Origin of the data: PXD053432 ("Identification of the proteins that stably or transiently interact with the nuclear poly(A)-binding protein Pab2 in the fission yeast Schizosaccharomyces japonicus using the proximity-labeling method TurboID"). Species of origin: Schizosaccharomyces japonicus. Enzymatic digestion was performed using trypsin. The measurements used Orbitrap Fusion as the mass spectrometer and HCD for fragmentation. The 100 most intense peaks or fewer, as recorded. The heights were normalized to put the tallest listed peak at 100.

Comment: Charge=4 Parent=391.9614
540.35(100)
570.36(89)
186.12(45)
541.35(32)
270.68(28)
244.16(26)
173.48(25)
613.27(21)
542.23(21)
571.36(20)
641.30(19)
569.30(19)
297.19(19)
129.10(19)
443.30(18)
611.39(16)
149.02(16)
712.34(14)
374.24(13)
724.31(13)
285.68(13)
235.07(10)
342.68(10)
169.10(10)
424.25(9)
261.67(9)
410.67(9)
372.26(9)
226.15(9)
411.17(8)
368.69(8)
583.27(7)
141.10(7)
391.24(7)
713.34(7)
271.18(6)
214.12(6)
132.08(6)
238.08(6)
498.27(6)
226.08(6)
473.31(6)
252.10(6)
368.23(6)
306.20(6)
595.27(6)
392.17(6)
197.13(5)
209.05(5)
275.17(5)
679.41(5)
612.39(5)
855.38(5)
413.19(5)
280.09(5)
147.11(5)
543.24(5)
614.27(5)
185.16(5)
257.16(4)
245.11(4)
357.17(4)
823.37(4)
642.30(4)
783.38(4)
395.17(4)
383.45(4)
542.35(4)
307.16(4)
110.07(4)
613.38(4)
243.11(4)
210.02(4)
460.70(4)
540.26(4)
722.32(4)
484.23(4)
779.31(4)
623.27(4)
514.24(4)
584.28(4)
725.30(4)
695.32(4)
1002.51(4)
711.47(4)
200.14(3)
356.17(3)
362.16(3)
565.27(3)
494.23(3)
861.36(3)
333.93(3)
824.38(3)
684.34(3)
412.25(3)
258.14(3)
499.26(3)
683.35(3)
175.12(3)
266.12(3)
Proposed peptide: NQAFHQEVAPAKPK
Assignment confidence: 99%
Elemental formula: C70H109N21O20
Monoisotopic mass: 1563.8158 Da
Intensity explained: 37%
Bond coverage: 8 of 13
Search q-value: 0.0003
Source protein: Transaltion initiation factor (sce3, B6K480)
Location: 271-284
Protein's organism: Schizosaccharomyces japonicus
Precursor neutral mass: 1563.816 Da
Order taken from the database: N1-Q2, A3-E7
Peak identities: 540.35: y(5); 541.35: y(5)+i; 270.68: y(5)²⁺; 244.16: y(2); 542.23: FHQE internal; 297.19: PAK internal; 129.10: y(1)-H2O; 443.30: y(4); 611.39: y(6); 372.26: y(3); 226.15: y(2)-H2O; 271.18: y(5)²⁺+i; 226.08: b(2)-NH3; 368.23: APAK internal; 306.20: y(6)²⁺; 612.39: y(6)+i; 855.38: b(7); 147.11: y(1); 543.24: FHQE internal+i; 357.17: QEV internal; 395.17: HQE internal; 110.07: imm(H); 243.11: b(2); 484.23: QAFH internal; 356.17: AFH internal